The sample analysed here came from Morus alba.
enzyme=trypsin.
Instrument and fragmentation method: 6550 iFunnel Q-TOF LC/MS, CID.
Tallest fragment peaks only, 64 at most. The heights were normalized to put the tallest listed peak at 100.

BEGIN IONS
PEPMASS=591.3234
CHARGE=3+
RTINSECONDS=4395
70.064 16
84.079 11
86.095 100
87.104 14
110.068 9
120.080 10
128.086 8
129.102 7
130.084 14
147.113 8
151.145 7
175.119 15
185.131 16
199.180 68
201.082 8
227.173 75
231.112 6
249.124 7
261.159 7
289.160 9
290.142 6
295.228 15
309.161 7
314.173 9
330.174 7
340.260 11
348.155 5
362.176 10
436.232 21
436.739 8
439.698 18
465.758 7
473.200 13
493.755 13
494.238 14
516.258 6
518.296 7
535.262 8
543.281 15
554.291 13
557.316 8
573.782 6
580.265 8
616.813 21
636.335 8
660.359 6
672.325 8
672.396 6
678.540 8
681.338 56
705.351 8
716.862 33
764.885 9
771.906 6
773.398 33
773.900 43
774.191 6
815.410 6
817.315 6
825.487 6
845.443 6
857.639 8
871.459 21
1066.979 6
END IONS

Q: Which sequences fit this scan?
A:
* LLLAEFVDPQEVKDR, probability 99%

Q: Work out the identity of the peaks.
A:
70.064  P immonium
84.079  K-17 immonium
86.095  L/I immonium
120.080  F immonium
175.119  y1
199.180  a2
227.173  b2
290.142  y2
314.173  int LAE
340.260  b3
348.155  int AEF
436.232  y7^2+
493.755  y8^2+
543.281  y9^2+
616.813  y10^2+
672.325  y11-18^2+
681.338  y11^2+
716.862  y12^2+
764.885  y13-17^2+
773.398  y13^2+
773.900  y13^2+ iso1
871.459  y7

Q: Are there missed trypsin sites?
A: Number missed: 1, directly after K13.

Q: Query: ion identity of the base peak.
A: At m/z 86.095: L/I immonium, corresponding to the immonium ion of leucine or isoleucine.

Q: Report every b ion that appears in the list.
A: b2 and b3.